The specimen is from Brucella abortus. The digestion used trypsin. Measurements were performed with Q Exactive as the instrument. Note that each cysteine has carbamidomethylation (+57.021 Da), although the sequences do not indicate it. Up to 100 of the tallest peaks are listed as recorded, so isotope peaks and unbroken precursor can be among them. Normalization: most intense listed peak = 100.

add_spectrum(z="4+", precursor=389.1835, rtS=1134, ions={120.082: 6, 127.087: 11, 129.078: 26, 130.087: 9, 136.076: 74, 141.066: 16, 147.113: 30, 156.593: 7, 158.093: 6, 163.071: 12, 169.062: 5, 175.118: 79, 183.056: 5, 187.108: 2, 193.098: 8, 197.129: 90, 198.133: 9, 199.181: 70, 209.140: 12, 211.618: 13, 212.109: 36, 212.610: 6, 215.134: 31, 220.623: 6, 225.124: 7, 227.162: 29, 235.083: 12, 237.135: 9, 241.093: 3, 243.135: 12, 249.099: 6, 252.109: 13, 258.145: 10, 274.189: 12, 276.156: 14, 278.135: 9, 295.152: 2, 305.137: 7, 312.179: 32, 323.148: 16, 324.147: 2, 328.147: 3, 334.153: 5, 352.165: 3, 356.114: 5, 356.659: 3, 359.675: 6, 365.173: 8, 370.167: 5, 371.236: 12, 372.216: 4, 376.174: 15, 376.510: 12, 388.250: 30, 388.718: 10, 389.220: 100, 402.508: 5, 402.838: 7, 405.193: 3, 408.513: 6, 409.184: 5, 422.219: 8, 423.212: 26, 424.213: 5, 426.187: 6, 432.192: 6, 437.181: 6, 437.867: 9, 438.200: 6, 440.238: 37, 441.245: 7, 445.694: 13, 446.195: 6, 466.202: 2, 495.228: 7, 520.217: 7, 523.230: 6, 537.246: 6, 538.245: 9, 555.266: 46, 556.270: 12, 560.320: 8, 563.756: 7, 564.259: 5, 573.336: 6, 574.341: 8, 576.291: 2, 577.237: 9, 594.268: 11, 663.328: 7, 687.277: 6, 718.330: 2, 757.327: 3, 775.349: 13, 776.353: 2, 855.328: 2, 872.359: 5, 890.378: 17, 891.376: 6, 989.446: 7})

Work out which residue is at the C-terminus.
R (arginine).

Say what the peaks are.
imm. Y 136.076, y(2)^2 156.593, y(1)-NH3 158.093, y(1) 175.118, int. HV-CO 209.140, y(3)-NH3^2 212.109, y(3)-NH3^2 iso1 212.610, y(3)^2 220.623, b(2)-H2O 225.124, int. HV 237.135, b(2) 243.135, int. NH 252.109, y(4)^2 278.135, y(2)-NH3 295.152, y(2) 312.179, int. ANH 323.148, int. HVD 352.165, y(9)^3 376.174, y(9)^3 iso1 376.510, int. HVDG 409.184, int. ANHV 422.219, y(3)-NH3 423.212, y(3)-NH3 iso1 424.213, y(7)-NH3^2 437.181, y(11)^3 437.867, y(11)^3 iso1 438.200, y(3) 440.238, y(3) iso1 441.245, y(7)^2 445.694, y(7)^2 iso1 446.195, y(8)^2 495.228, y(4) 555.266, y(4) iso1 556.270, y(9)^2 563.756, y(9)^2 iso1 564.259, y(5) 718.330, y(6) 775.349, y(6) iso1 776.353, y(7) 890.378, y(7) iso1 891.376, y(8) 989.446

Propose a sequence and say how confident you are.
ELANHVDGYDQHR
How sure: secure, 99%
Alternatives: none close

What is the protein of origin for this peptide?
Uncharacterized protein (BruAb1_0739, Q57E21), residues 27 to 39.

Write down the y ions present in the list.
y1, y2, y3, y4, y5, y6, y7, y8, y9 and y11.

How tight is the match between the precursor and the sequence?
By calculation the m/z is 389.1827, which means an error of +1.9 ppm.